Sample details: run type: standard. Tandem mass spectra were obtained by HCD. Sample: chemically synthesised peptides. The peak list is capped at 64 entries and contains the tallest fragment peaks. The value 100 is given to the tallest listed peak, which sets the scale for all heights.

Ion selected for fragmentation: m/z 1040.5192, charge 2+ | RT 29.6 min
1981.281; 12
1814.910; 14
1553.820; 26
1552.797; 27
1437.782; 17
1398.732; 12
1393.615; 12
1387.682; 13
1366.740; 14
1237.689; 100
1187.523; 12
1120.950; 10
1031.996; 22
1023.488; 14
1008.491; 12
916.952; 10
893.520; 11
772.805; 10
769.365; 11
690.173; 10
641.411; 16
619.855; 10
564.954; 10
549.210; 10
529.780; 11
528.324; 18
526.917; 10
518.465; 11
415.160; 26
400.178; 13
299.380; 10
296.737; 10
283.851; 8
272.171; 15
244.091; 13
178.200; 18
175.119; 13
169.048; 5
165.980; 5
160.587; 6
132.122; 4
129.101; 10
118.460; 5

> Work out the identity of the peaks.
  175.119 y_1 +R
  272.171 y_2 +P
  528.324 y_4 +QK
  641.411 y_5 +I
  1237.689 y_11
  1366.740 y_12 +E
  1437.782 y_13 +A
  1552.797 y_14 +D
  244.091 b_2 +NE
  415.160 b_4 +NG
  1031.996 prec-NH3^2

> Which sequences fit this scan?
NENGIDAEPAEEAVIQKPR (prob. 0.99)

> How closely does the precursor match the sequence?
Error +0.3 ppm vs. calculated m/z 1040.5189.